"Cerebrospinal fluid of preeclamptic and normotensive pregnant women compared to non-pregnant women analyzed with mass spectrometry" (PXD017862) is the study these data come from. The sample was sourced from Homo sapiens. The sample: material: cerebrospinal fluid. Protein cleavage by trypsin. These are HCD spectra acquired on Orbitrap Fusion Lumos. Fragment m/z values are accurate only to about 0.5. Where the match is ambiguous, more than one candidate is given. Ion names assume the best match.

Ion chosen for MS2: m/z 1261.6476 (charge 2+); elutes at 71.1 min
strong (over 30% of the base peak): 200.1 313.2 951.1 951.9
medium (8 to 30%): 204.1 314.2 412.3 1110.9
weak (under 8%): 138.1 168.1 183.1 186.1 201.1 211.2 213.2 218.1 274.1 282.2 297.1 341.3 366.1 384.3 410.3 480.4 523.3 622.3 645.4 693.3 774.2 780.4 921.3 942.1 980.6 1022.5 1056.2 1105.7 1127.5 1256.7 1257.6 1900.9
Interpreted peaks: y2 +AK (218.1), y7 (693.3), y8 +S (780.4), y10 +TV (980.6), y11 +F (1127.5), y12 +E (1256.7), y18 (1900.9), y18 2+ (951.1), y20 2+ +PL (1056.2), y21 2+ +V (1105.7), b2 +AQ (200.1), b3 +L (313.2), b4 +V (412.3), b6 +PL (622.3), y18-H2O 2+ (942.1), b2-NH3 (183.1), a4 (384.3), y12 isotope (1257.6)
Candidate peptides:
1. AQLVPLPPSTYVEFTVSGTDCVAK (confidence 0.90)
Mods: none
Formula: C114H180N26O36S
Theoretical neutral mass: 2521.2774 Da
Explained intensity: 67%
Protein's organism: Homo sapiens
Observed mass: 2521.281 Da